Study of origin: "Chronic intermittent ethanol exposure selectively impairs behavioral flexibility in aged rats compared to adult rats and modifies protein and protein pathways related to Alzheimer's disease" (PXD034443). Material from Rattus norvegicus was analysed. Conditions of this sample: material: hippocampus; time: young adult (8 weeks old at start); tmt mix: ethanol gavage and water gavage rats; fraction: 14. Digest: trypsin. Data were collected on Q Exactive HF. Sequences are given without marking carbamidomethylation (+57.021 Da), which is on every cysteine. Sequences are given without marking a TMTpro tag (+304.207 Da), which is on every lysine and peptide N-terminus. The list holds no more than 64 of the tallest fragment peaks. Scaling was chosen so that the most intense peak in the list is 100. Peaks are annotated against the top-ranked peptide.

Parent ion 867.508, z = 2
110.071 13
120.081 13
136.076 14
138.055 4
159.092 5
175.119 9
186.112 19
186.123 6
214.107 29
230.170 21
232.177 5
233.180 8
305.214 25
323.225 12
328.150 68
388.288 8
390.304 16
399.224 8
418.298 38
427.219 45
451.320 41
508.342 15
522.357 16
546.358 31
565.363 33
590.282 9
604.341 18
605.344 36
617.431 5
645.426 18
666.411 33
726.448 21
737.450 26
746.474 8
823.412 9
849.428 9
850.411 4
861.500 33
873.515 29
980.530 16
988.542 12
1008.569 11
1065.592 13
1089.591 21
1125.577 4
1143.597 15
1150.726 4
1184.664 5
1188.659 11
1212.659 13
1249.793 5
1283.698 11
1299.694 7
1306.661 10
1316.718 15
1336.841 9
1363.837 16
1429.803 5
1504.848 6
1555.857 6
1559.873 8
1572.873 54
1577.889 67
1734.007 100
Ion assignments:
451.320	y(1)
522.357	y(2)
726.448	y(4)
873.515	y(5)
988.542	y(6)
1089.591	y(7)
1188.659	y(8)
1316.718	y(9)
418.298	b(1)
546.358	b(2)
645.426	b(3)
746.474	b(4)
861.500	b(5)
1008.569	b(6)
1065.592	b(7)
1212.659	b(8)
1283.698	b(9)
1299.694	y(9)-NH3
390.304	a(1)
617.431	a(3)
1184.664	a(8)
1734.007	prec
120.081	imm F
305.214	tag ion
Proposed peptide: IQVTDFGFAK
Estimated confidence: confident, 99%
Also possible: none in contention
Modified residues: only the fixed ones | Bond coverage: 9 of 9 | Observed mass: 1733.001 Da